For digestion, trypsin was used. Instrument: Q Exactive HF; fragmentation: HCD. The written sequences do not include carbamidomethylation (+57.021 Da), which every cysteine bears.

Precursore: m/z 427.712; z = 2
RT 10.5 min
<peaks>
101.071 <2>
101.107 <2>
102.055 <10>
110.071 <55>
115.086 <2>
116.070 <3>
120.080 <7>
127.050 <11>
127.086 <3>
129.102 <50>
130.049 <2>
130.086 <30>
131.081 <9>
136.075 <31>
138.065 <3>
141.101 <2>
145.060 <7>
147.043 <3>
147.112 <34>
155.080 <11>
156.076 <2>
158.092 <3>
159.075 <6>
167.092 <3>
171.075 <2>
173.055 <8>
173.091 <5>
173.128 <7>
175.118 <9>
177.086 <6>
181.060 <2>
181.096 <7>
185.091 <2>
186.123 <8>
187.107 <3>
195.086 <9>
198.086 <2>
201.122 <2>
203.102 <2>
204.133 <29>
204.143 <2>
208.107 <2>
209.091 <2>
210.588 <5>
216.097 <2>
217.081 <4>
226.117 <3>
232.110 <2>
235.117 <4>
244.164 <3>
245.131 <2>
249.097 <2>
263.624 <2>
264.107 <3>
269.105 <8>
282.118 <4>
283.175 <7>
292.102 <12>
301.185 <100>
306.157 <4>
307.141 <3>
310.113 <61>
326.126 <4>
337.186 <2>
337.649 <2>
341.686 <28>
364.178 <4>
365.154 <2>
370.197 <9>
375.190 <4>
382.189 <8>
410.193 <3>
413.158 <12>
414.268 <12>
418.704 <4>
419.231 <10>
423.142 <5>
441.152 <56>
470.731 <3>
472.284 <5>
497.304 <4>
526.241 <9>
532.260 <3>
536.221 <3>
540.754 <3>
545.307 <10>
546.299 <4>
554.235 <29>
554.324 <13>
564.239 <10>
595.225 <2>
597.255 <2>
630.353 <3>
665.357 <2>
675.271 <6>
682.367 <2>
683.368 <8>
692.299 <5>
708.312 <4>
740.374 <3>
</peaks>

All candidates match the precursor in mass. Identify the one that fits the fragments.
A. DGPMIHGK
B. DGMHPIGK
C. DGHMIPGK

C, peptide DGHMIPGK.

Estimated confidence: 0.99
Peak annotations:
147.11,y1+
204.13,y2+
301.19,y3+
414.27,y4+
545.31,y5+
682.37,y6+
341.69,y6++
370.20,y7++
173.06,b2+
310.11,b3+
441.15,b4+
554.24,b5+
708.31,b7+
129.10,y1-H2O+
130.09,y1-NH3+
186.12,y2-H2O+
187.11,y2-NH3+
283.18,y3-H2O+
292.10,b3-H2O+
423.14,b4-H2O+
536.22,b5-H2O+
145.06,a2+
282.12,a3+
413.16,a4+
526.24,a5+
418.70,p-H2O++
127.09,int PG-CO
155.08,int PG
167.09,int GH-CO
195.09,int GH
245.13,int MI
269.11,int HM
326.13,int GHM
382.19,int HMI
101.11,Imm-K
110.07,Imm-H